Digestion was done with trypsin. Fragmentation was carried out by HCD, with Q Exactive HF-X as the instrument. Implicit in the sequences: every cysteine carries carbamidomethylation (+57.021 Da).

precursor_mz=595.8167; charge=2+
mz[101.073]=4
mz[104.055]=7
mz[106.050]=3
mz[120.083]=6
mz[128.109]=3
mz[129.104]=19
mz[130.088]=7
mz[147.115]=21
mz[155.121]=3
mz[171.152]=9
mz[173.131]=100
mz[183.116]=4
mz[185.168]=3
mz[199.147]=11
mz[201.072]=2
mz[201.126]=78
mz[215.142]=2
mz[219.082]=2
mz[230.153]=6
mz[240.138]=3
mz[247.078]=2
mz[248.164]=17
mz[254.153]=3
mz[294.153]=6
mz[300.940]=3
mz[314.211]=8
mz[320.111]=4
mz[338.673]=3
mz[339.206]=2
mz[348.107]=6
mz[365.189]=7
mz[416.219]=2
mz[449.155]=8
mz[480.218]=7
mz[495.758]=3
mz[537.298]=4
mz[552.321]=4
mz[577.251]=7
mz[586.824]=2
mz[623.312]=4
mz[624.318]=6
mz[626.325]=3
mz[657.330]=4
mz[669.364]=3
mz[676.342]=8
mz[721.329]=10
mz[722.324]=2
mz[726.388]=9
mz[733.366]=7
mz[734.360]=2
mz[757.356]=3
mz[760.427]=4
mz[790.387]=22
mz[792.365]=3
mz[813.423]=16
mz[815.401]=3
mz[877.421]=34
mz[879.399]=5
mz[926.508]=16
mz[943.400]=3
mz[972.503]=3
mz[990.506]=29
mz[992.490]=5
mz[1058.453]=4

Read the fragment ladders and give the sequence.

Taking the precursor at m/z 595.8167 with its charge of 2+, we get a neutral mass of 1189.619 Da.

The y ladder begins at 19.018 (water plus a proton) and is read from the C-terminus:
y1 147.115: +128.097 = K
y2 294.153: +147.038 = M(+15.99)
y3 365.189: +71.036 = A
y4 480.218: +115.029 = D
y6 676.342: +196.124 = a gap that could be P + V
y7 733.366: +57.024 = G
y8 790.387: +57.021 = G
y9 877.421: +87.034 = S
y10 990.506: +113.085 = L/I
End of the y ladder to MH+: 200.12 = a gap that could be L/I + S, or T + V

b series (read from the N-terminus; start 1.007, a proton):
b2 201.126: +200.119 = a gap that could be L/I + S, or T + V
b3 314.211: +113.085 = L/I

Putting the steps together: [200.119 Da]LSGG[196.124 Da]DAM(+15.99)K. This is not a full sequence. Any L could be I.

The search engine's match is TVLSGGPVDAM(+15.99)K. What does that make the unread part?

TV accounts for the 200.119 gap (calc. 200.116).
PV accounts for the 196.124 gap (calc. 196.121).
Peptide mass: 1189.601 Da (calculated).

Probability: 99%
Annotation:
173.131,a2
201.126,b2
877.421,y9
990.506,y10
790.387,y8
147.115,y1
129.104,y1-18
813.423,y9-64
926.508,y10-64
726.388,y8-64
676.342,y6
314.211,b3
733.366,y7
365.189,y3
480.218,y4
130.088,y1-17
104.055,imm. M
230.153,y2-64
294.153,y2
183.116,b2-18
495.758,y10^2
669.364,y7-64
338.673,y6^2
972.503,y10-18
254.153,internal-GPV
416.219,y4-64
219.082,internal-AM(+15.99)
Another precursor seems to contribute: VVISAPASGDM(+15.99)K, 2+, precursor 595.82. Ions: b2 199.147, y7 721.329, y8 792.365, y9 879.399, y10 992.490